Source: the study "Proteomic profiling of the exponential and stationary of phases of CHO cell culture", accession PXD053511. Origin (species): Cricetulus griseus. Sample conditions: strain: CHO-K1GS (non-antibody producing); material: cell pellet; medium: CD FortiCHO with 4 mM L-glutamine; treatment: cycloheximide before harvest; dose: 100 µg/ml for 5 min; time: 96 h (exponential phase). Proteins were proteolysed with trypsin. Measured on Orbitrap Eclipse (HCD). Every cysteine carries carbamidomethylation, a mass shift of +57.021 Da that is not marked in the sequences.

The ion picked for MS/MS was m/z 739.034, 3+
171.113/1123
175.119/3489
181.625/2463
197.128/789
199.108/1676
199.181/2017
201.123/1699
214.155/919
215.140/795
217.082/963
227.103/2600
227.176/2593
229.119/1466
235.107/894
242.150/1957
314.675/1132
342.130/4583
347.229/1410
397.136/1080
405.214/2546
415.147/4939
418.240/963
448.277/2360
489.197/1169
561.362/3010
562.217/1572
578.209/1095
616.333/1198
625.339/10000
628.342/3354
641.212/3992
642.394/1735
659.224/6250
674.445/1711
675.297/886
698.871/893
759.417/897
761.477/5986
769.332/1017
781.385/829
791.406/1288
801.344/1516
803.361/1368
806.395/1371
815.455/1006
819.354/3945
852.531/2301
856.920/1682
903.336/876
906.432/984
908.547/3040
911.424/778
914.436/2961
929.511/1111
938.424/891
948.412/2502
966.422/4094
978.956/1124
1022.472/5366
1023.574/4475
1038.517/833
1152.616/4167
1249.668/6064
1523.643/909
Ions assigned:
347.229,y3 +TVK
448.277,y4 +T
561.362,y5 +L
674.445,y6 +I
761.477,y7 +S
908.547,y8 +F
1023.574,y9 +D
1152.616,y10 +E
1249.668,y11 +P
625.339,y11++
698.871,y12++ +F
242.150,b2 +QL
405.214,b3 +Y
819.354,b7
966.422,b8 +F
616.333,y11-H2O++
978.956,y17-NH3++
801.344,b7-H2O
948.412,b8-H2O
1523.643,b13-H2O
214.155,a2
938.424,a8
197.128,internal LT-H2O
199.108,internal PE-CO
199.181,internal IL-CO
201.123,internal SI
215.140,internal LT
227.103,internal PE
227.176,internal IL
235.107,internal FS
342.130,internal PED
415.147,internal PDSD
489.197,internal DFPE
562.217,internal PDSDF
Best hit: QLYPDSDFPEDFSILTTVK (very high)
Mods: none
Matched intensity: 62%
Bond coverage: 12 of 18
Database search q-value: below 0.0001
Source protein: Collagen alpha-1(V) chain isoform X2 (LOC107977033, A0A8C2LPA4)
Stretches of unproven order: Q1-L2, P4-D7, T17-K19